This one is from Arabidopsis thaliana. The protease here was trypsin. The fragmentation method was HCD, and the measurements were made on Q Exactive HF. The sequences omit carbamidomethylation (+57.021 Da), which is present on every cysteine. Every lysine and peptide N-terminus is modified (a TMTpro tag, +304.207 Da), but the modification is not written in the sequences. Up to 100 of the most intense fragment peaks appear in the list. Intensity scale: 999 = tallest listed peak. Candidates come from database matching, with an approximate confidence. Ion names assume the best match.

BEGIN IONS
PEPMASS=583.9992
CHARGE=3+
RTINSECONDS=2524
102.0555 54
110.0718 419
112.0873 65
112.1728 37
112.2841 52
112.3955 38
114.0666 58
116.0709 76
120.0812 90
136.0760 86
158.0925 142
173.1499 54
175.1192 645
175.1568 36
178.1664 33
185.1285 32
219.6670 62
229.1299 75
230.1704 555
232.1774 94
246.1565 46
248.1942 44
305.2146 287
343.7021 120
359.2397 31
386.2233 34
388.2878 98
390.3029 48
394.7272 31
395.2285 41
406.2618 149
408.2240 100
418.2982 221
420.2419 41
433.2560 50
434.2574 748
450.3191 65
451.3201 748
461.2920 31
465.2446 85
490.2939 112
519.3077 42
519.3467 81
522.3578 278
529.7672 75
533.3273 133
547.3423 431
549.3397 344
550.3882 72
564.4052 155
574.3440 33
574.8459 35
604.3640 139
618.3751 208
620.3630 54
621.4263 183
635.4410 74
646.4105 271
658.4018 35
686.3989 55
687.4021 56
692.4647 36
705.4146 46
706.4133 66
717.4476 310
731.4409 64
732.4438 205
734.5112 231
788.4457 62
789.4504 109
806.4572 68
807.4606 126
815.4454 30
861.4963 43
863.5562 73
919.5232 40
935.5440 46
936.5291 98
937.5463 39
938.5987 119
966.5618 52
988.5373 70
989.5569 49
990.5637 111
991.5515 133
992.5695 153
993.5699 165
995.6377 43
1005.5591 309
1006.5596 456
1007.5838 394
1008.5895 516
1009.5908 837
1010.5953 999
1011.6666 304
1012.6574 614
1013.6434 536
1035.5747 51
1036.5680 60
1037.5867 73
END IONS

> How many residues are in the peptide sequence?
A total of 9 residues.

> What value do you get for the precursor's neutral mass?
Evaluating 3 × (m/z − 1.00728) gives 1748.976 Da.

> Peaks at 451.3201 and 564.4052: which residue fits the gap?
Subtraction gives 113.0851, which matches the residue mass of leucine or isoleucine (L/I) (113.0841).

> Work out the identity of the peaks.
{"451.3201": "y(1)", "564.4052": "y(2)", "692.4647": "y(3)", "935.5440": "y(5)", "418.2982": "b(1)", "549.3397": "b(2)", "686.3989": "b(3)", "343.7021": "b(3)++", "815.4454": "b(4)", "408.2240": "b(4)++", "465.2446": "b(5)++", "529.7672": "b(6)++", "390.3029": "a(1)", "658.4018": "a(3)", "102.0555": "immonium E", "110.0718": "immonium H", "305.2146": "tag ion"}

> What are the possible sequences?
LMHENEQLK, probability 0.99

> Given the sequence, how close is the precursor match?
The computed m/z is 583.9986; the error is therefore +1.0 ppm.

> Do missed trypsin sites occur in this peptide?
Missed cleavages: none.

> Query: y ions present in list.
y1, y2, y3 and y5.

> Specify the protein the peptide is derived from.
Golgin candidate 5 (GC5, Q0WVL7), residues 373 to 381 (other genes whose proteins hold it: 3).